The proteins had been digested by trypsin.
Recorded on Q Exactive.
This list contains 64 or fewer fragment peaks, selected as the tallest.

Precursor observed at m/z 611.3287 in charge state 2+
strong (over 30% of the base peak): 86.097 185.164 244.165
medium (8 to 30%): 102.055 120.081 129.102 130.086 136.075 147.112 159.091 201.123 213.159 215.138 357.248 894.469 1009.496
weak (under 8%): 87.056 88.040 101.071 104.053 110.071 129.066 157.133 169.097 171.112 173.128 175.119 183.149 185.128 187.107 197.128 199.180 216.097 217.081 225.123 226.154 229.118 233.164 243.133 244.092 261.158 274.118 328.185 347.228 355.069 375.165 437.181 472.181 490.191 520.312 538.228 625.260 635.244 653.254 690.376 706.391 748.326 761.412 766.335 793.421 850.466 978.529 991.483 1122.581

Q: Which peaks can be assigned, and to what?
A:
- 147.112: y1 +K
- 244.165: y2 +P
- 357.248: y3 +L
- 520.312: y4 +Y
- 706.391: y5 +W
- 793.421: y6 +S
- 894.469: y7 +T
- 1009.496: y8 +D
- 1122.581: y9 +L
- 213.159: b2 +VL
- 328.185: b3 +D
- 129.102: y1-H2O
- 130.086: y1-NH3
- 226.154: y2-H2O
- 991.483: y8-H2O
- 185.164: a2
- 201.123: LD-CO internal
- 217.081: DT internal
- 229.118: LD internal
- 274.118: SW internal
- 375.165: TSW internal
- 437.181: SWY internal
- 490.191: DTSW internal
- 538.228: TSWY internal
- 86.097: imm(L/I)
- 88.040: imm(D)
- 136.075: imm(Y)
- 159.091: imm(W)

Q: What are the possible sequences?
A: {"VLDTSWYLPK": "99%"}

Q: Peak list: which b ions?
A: b2 and b3.

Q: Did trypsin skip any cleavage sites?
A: Missed sites: 0.

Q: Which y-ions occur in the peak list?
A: y1, y2, y3, y4, y5, y6, y7, y8 and y9.